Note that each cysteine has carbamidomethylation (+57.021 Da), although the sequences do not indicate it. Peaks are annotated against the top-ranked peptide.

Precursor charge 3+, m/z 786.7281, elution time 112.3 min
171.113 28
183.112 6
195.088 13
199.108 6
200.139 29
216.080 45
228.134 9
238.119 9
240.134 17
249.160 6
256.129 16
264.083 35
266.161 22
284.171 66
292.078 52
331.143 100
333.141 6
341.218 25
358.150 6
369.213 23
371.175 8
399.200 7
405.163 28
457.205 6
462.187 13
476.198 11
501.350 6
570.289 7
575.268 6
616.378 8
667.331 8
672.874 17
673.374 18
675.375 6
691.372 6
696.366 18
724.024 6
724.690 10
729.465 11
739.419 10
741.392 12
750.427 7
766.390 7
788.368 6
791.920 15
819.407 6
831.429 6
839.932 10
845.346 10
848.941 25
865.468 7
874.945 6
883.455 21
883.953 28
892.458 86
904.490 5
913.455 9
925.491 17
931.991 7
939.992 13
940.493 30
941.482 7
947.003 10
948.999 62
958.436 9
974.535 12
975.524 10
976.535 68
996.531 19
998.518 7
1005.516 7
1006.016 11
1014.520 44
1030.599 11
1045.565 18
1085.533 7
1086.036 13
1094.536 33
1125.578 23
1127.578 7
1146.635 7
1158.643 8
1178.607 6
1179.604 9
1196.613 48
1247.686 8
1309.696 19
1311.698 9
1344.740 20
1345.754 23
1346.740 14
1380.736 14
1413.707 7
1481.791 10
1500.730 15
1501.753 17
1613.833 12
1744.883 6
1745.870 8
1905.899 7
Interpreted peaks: [(284.17, "y(2) +HK"), (399.20, "y(3) +D"), (739.42, "y(6) +ARL"), (925.49, "y(7) +W"), (996.53, "y(8) +A"), (1125.58, "y(9) +E"), (1196.61, "y(10) +A"), (1309.70, "y(11) +I"), (1380.74, "y(12) +A"), (1481.79, "y(13) +T"), (741.39, "y(13)^2+"), (791.92, "y(14)^2+ +T"), (848.94, "y(15)^2+ +N"), (892.46, "y(16)^2+ +S"), (949.00, "y(17)^2+ +L"), (1014.52, "y(18)^2+ +M"), (1094.54, "y(19)^2+ +C"), (171.11, "b(2) +AV"), (331.14, "b(3) +C"), (462.19, "b(4) +M"), (575.27, "b(5) +L"), (266.16, "y(2)-18"), (1178.61, "y(10)-18"), (839.93, "y(15)-18^2+"), (883.46, "y(16)-18^2+"), (939.99, "y(17)-18^2+"), (940.49, "y(17)-17^2+"), (1005.52, "y(18)-18^2+"), (1085.53, "y(19)-18^2+"), (264.08, "int(CM-28)"), (292.08, "int(CM)"), (405.16, "int(CML)"), (883.95, "y(16)-18^2+ 13C"), (1006.02, "y(18)-18^2+ 13C"), (1086.04, "y(19)-18^2+ 13C")]
Candidates, best first: {"AVCMLSNTTAIAEAWARLDHK": "99%"}
Mods: only the fixed ones
Molecular formula: C101H164N30O31S2
Calculated mass: 2357.1620 Da
Bond coverage: 16 of 20
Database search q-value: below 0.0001
Neutral mass: 2357.162 Da
Residues the ladder does not order: A1-V2, A16-L18, H20-K21

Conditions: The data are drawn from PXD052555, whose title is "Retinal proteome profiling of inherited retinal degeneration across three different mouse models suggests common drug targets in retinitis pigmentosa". Sample from Mus musculus. Recorded for this sample: material: retina; genotype: wild type; health: healthy; time: postnatal day 38; setting: dark rearing to postnatal day 28, then cyclic light rearing for 9 days; sex: female. Proteolytic enzyme: trypsin. Acquisition details: instrument Q Exactive, fragmentation HCD.